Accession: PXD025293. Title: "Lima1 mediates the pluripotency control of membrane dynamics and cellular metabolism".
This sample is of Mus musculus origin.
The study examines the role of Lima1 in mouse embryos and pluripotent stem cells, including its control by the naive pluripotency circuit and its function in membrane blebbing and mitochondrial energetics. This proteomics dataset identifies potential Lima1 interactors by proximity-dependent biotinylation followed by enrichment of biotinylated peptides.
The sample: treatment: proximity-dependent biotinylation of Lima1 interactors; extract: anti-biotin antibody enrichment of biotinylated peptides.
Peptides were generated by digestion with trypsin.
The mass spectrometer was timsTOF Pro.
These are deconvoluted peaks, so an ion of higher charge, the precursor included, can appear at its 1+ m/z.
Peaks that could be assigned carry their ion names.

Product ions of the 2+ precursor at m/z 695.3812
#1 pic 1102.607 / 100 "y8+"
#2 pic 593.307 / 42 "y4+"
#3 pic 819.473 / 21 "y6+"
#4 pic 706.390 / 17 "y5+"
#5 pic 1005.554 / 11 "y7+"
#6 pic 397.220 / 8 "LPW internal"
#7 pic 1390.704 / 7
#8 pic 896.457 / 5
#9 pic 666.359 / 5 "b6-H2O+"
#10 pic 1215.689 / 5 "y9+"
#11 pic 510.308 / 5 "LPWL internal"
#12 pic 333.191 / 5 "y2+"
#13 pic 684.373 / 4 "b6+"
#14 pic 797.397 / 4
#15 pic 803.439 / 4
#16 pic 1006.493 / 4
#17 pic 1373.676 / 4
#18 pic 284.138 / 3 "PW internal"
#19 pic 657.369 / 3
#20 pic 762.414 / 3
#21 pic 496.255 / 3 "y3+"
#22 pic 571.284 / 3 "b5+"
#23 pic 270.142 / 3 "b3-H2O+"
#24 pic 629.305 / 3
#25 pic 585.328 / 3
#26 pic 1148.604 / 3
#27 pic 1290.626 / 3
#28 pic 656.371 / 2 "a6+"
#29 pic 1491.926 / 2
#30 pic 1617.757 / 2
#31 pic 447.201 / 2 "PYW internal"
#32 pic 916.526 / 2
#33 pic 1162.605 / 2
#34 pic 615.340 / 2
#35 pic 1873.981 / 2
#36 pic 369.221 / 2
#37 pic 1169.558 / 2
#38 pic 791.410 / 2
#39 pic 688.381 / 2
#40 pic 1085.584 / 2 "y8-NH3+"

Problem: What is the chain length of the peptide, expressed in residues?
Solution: It contains 11 residues.

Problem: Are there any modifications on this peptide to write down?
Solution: No, none to report.

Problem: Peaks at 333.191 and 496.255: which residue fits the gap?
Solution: With a residue mass of 163.063, tyrosine (Y) matches the gap of 163.064.

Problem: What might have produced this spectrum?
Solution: SSLPWLLPYWK
Probability: 99%

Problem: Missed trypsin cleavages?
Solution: No missed sites.